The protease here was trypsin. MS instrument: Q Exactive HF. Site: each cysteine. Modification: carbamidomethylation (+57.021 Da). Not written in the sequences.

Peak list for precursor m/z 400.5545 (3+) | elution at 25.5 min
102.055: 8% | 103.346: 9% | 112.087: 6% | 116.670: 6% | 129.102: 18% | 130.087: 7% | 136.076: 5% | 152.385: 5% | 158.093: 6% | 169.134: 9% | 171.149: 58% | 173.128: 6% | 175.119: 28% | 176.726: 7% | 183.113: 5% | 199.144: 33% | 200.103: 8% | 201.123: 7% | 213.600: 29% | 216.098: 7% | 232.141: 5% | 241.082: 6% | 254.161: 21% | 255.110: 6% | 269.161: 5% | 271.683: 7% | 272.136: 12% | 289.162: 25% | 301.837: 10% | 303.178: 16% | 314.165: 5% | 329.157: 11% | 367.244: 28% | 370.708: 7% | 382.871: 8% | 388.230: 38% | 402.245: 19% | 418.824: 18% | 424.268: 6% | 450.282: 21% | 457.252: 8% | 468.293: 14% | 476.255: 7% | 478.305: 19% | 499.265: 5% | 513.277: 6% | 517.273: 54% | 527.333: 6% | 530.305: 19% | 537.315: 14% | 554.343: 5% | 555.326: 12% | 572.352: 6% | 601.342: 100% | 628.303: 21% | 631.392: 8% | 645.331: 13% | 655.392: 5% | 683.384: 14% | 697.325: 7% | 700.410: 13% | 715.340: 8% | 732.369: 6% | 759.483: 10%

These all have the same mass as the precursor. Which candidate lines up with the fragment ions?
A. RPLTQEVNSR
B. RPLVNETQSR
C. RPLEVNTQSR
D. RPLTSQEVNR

RPLTSQEVNR (D). The counts of b and y ions that match are 6 for A, 4 for B, 4 for C and 12 for D.

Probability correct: 0.99
Interpreted peaks: 175.119 y1 | 289.162 y2 | 388.230 y3 | 517.273 y4 | 645.331 y5 | 732.369 y6 | 254.161 b2 | 367.244 b3 | 468.293 b4 | 555.326 b5 | 683.384 b6 | 513.277 b9^2 | 158.093 y1-17 | 272.136 y2-17 | 499.265 y4-18 | 628.303 y5-17 | 314.165 y5-18^2 | 715.340 y6-17 | 450.282 b4-18 | 537.315 b5-18 | 269.161 b5-18^2 | 527.333 a5 | 655.392 a6 | 102.055 imm. E | 112.087 imm. R-17